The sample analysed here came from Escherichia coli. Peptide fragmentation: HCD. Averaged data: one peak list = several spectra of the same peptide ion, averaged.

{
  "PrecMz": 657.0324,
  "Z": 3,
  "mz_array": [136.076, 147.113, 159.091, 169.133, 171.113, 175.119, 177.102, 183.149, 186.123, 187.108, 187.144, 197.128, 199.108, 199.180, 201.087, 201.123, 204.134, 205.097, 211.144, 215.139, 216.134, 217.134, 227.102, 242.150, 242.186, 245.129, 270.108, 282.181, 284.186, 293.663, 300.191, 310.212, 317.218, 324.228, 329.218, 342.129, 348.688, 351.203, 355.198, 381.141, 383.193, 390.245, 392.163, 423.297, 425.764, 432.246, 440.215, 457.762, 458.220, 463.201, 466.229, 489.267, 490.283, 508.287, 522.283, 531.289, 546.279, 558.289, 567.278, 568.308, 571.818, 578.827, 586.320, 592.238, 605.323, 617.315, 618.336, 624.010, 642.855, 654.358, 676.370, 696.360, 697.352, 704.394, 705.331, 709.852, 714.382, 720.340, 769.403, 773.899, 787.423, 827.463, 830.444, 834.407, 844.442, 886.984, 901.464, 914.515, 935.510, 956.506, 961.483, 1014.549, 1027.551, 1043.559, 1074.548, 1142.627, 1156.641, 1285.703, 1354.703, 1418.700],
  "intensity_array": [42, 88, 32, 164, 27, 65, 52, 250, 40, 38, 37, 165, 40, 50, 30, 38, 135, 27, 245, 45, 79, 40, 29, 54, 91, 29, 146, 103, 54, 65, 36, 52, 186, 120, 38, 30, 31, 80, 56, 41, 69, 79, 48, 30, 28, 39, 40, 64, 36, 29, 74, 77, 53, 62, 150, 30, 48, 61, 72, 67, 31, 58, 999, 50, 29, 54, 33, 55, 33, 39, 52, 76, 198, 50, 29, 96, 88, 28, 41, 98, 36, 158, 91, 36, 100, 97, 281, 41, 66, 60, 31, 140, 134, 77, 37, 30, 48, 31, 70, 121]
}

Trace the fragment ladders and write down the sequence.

The precursor ion at m/z 657.0324 carries charge 3+, so its neutral mass is 1968.075 Da.

y ions: C-terminus first, starting mass water plus a proton (19.018):
y1 147.113: +128.095 = K
y2 204.134: +57.021 = G
y3 317.218: +113.084 = L/I
y4 432.246: +115.028 = D
y5 489.267: +57.021 = G
y6 586.320: +97.053 = P
y7 714.382: +128.062 = Q
y8 827.463: +113.081 = L/I
y9 956.506: +129.043 = E
y10 1027.551: +71.045 = A
y? 1418.700: +391.149 = a gap that this step does not resolve
Spacing between the final y ion and MH+: 550.38 = a gap that this step does not resolve

Stepping through the b ions from the N-terminus, beginning from a proton (1.007):
b2 197.128: +196.121 = a gap (could be P + V, in either order)
b3 310.212: +113.084 = L/I
b4 423.297: +113.085 = L/I
b? 1142.627: +719.330 = a gap that this step does not resolve

The complement of y 1418.700 lies 128.09 from b 423.297: K

Result: <196.121>LLK<391.149>AELQPGDLGK, incomplete where a mass is shown. L is written for L/I.

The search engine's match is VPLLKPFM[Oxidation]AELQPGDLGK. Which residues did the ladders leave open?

VP accounts for the 196.121 gap (calc. 196.121).
PFM[Oxidation] accounts for the 391.149 gap (calc. 391.157).
Calculated mass 1968.075 Da; observed 1968.075 Da.

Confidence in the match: almost certain, 99%
Fragment matches: 147.113 = y(1), 204.134 = y(2), 317.218 = y(3), 432.246 = y(4), 489.267 = y(5), 586.320 = y(6), 293.663 = y(6)++, 714.382 = y(7), 827.463 = y(8), 956.506 = y(9), 1027.551 = y(10), 1418.700 = y(13), 709.852 = y(13)++, 773.899 = y(14)++, 830.444 = y(15)++, 886.984 = y(16)++, 935.510 = y(17)++, 624.010 = y(17)+++, 197.128 = b(2), 310.212 = b(3), 423.297 = b(4), 1142.627 = b(10), 571.818 = b(10)++, 186.123 = y(2)-H2O, 187.108 = y(2)-NH3, 300.191 = y(3)-NH3, 568.308 = y(6)-H2O, 697.352 = y(7)-NH3, 348.688 = y(7)-H2O++, 1354.703 = y(13)-CH4SO, 169.133 = a(2), 171.113 = LG internal, 183.149 = PL-CO internal, 201.087 = AE internal, 211.144 = PL internal, 217.134 = PF-CO internal, 242.150 = LQ internal, 242.186 = LK internal, 245.129 = PF internal, 270.108 = PGD internal, 324.228 = PLL internal, 383.193 = PGDL internal, 392.163 = PFM[Oxidation] internal, 440.215 = PGDLG internal, 463.201 = PFM[Oxidation]A internal, 592.238 = PFM[Oxidation]AE internal, 705.331 = PFM[Oxidation]AEL internal